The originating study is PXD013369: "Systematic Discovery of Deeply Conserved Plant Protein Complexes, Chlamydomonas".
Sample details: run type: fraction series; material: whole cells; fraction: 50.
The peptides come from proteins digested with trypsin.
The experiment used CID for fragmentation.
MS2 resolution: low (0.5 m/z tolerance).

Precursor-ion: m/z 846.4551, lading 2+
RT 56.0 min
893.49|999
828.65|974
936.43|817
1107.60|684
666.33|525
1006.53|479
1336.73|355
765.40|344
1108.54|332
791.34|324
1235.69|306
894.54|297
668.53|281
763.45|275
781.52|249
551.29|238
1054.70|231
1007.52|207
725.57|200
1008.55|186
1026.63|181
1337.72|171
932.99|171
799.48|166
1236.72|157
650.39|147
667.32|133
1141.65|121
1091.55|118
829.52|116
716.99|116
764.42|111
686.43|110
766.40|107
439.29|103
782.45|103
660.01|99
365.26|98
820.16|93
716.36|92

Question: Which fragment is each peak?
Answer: y3 365.26, b4-H2O 439.29, y4 551.29, y11-H2O++ 660.01, y5 666.33, y5 isotope 667.32, b6 686.43, y12-H2O++ 716.36, y12++ 725.57, y6 765.40, y6 isotope 766.40, b7-H2O 781.52, b7 799.48, y7 893.49, y7 isotope 894.54, y8 1006.53, y8 isotope 1007.52, b9 1026.63, y9 1107.60, y9 isotope 1108.54, b10 1141.65, y10 1235.69, y10 isotope 1236.72, y11 1336.73, y11 isotope 1337.72

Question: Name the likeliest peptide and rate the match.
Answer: ELLTQTIQVDWAFK, probability 0.99